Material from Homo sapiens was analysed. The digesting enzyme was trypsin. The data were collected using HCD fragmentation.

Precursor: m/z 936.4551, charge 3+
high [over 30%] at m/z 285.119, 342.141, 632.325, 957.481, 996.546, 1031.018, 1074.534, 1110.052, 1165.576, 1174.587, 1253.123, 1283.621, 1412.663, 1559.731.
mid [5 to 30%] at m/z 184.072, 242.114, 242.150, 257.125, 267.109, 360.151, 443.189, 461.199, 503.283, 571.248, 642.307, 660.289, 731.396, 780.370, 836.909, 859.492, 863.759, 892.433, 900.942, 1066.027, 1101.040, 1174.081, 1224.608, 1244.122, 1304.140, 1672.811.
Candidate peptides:
1. (+43.01)-GTTGTQASFLQLFEGDDHKVEQLDK (secure)
Precursor mass error: +0.9 ppm; Matched intensity: 91%; Backbone bonds with an ion: 17 of 24; From protein: Adenylosuccinate lyase (ADSL, P30566); Organism: Homo sapiens
Peak assignments: 503.28 is y4 | 632.33 is y5 +E | 731.40 is y6 +V | 859.49 is y7 +K | 996.55 is y8 +H | 1283.62 is y11 +GDD | 1412.66 is y12 +E | 1559.73 is y13 +F | 780.37 is y13++ | 1672.81 is y14 +L | 836.91 is y14++ | 900.94 is y15++ +Q | 957.48 is y16++ +L | 1031.02 is y17++ +F | 1074.53 is y18++ +S | 1110.05 is y19++ +A | 1174.08 is y20++ +Q | 1224.61 is y21++ +T | 1253.12 is y22++ +G | 360.15 is b4 | 461.20 is b5 +T | 660.29 is b7 +QA | 892.43 is y15-NH3++ | 1066.03 is y18-NH3++ | 1101.04 is y19-H2O++ | 1165.58 is y20-NH3++ | 1244.12 is y22-H2O++ | 184.07 is b2-H2O | 285.12 is b3-H2O | 342.14 is b4-H2O | 443.19 is b5-H2O | 571.25 is b6-H2O | 242.15 is internal LQ | 1174.59 is y20++ M+1